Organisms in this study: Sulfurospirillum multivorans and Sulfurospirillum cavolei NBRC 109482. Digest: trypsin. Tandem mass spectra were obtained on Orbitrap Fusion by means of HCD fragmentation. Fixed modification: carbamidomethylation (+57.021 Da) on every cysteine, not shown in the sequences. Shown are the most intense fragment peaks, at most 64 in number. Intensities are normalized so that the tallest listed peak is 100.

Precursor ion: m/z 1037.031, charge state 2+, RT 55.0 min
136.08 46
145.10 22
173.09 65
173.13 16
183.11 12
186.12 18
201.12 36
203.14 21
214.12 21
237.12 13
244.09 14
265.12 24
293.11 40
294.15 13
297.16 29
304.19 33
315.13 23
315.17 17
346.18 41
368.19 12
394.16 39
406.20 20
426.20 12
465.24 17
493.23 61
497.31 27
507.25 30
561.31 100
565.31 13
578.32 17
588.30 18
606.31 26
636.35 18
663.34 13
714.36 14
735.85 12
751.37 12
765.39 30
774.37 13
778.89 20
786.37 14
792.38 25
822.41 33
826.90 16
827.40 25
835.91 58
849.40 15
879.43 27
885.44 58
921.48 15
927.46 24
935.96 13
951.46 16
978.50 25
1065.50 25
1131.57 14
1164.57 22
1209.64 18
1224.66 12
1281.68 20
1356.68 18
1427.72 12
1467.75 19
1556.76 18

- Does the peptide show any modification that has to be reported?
  No, none to report.

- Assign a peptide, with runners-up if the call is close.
  VTYELGEGPKGPQAENVTAL
Estimated confidence: high, 99%

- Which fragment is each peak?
  136.08 immonium Y | 145.10 TA-28 internal | 173.09 TA internal | 173.13 a2 | 183.11 b2-18 | 186.12 KG internal | 201.12 b2 | 203.14 y2 | 214.12 NV internal | 237.12 TY-28 internal | 244.09 EN internal | 265.12 TY internal | 293.11 YE internal | 297.16 PQA internal | 304.19 y3 | 315.13 AEN internal | 315.17 NVT internal | 346.18 b3-18 | 394.16 TYE internal | 406.20 YEL internal | 426.20 PQAE internal | 465.24 a4 | 493.23 b4 | 507.25 TYEL internal | 578.32 a5 | 588.30 b5-18 | 606.31 b5 | 663.34 b6 | 714.36 b14^2 | 774.37 b7-18 | 778.89 b15^2 | 792.38 b7 | 826.90 b16-18^2 | 827.40 b16-17^2 | 835.91 b16^2 | 849.40 b8 | 885.44 b17^2 | 927.46 b18-17^2 | 935.96 b18^2 | 1131.57 b11 | 1224.66 y12 | 1281.68 y13 | 1356.68 b13 | 1427.72 b14 | 1467.75 y15 | 1556.76 b15